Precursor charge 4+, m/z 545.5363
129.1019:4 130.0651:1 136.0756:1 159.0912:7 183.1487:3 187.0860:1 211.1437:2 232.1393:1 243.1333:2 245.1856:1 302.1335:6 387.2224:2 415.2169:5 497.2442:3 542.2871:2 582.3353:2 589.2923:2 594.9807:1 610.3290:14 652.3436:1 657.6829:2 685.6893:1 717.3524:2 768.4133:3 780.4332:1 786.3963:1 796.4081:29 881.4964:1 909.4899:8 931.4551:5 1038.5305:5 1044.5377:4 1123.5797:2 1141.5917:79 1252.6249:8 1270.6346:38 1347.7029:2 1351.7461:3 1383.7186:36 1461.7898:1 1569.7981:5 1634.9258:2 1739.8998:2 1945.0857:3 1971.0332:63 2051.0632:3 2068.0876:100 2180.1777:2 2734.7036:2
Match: RPGGELWIEPIGTPRERSE
Chance of being right: 90%
Alternative assignments: n/a
Modifications: none
Chemical formula: C95H151N29O30
Calculated mass: 2178.1182 Da
Precursor error: -0.9 ppm
Protein match: Chromosome 25 C16orf54 homolog (C25H16orf54, A5PKB9)
Protein positions: 69-87
Organism: Bos taurus
Fragment annotation: 1141.5917 is y10 | 1270.6346 is y11 | 1383.7186 is y12 | 796.4081 is b7 | 610.3290 is b6 | 1252.6249 is y11-H2O | 909.4899 is b8 | 159.0912 is imm W | 931.4551 is y8 | 1569.7981 is y13 | 1038.5305 is b9 | 1044.5377 is y9 | 497.2442 is b5 | 768.4133 is a7 | 1123.5797 is y10-H2O | 582.3353 is a6 | 243.1333 is internal-EL | 881.4964 is a8
Likely interfering peptide: IPPDQQRLIFAGKQLEDGR (4+), giving 211.1437 is b2 | 232.1393 is y2 | 589.2923 is y5 | 717.3524 is y6 | 1971.0332 is y17 | 2068.0876 is y18

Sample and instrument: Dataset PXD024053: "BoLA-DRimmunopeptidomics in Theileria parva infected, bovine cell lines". In terms of species, the sample is from Bos taurus. Digestion: none; peptides measured without protease treatment.